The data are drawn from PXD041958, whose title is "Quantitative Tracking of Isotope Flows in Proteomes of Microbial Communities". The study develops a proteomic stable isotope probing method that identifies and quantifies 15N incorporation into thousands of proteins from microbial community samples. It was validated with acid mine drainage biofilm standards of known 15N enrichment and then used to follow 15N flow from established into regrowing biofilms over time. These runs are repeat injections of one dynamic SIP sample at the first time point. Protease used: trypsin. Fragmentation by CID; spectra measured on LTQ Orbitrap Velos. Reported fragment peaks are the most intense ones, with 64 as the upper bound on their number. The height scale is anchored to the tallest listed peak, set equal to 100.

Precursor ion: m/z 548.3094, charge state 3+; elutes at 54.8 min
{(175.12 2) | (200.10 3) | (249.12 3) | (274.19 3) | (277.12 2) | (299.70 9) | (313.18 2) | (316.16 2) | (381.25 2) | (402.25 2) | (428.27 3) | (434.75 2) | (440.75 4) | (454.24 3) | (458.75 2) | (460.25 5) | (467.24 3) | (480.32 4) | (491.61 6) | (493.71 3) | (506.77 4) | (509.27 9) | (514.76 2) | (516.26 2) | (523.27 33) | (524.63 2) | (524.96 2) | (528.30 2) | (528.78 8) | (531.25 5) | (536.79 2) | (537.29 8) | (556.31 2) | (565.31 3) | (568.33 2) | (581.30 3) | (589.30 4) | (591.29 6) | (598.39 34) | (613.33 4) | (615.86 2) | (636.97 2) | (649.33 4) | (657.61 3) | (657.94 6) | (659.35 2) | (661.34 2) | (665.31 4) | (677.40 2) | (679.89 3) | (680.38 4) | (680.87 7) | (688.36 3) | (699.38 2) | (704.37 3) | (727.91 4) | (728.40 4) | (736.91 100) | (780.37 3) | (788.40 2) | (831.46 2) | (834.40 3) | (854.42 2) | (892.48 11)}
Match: AVNQFVEKEPGVVVK, probability 99%
Modifications: none | Formula: C75H123N19O22 | Monoisotopic mass: 1641.9090 Da | Matched intensity: 56% | Backbone bonds with an ion: 9 of 14 | Measured neutral mass: 1641.906 Da | Cleavage: one end was not made by the enzyme
Annotation:
- 299.70: y(6)++
- 428.27: y(8)++
- 458.75: b(8)++
- 491.61: y(13)+++
- 514.76: b(9)-NH3++
- 523.27: b(9)++
- 524.63: y(14)+++
- 524.96: y(14)+++ iso1
- 598.39: y(6)
- 615.86: y(11)++
- 659.35: b(6)
- 679.89: y(12)++
- 680.38: y(12)++ iso1
- 699.38: b(13)++
- 727.91: y(13)-H2O++
- 728.40: y(13)-H2O++ iso1
- 736.91: y(13)++